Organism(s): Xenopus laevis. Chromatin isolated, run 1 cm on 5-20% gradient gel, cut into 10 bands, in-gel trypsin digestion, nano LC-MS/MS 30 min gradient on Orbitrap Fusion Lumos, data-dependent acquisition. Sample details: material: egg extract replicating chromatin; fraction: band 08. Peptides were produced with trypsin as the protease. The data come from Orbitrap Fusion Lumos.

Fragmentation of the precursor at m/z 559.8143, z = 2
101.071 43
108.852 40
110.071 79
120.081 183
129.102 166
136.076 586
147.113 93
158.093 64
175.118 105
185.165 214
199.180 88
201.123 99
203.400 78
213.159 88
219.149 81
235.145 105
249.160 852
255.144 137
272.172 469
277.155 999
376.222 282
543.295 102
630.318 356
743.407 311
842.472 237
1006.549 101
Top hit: IYVISAAEPR (99%)
Chemical formula: C51H83N13O15 | Error: +0.8 ppm | Matched intensity: 82% | Backbone bonds with an ion: 6 of 9 | Observed mass: 1117.614 Da | Order not fixed by the main ion series: I1-Y2, A6-E8
Explained peaks:
mz,ion
175.118,y1 +R
272.172,y2 +P
543.295,y5 +AAE
630.318,y6 +S
743.407,y7 +I
842.472,y8 +V
277.155,b2 +IY
376.222,b3 +V
158.093,y1-NH3
255.144,y2-NH3
249.160,a2
185.165,VI-CO internal
201.123,IS internal
213.159,VI internal
136.076,imm Y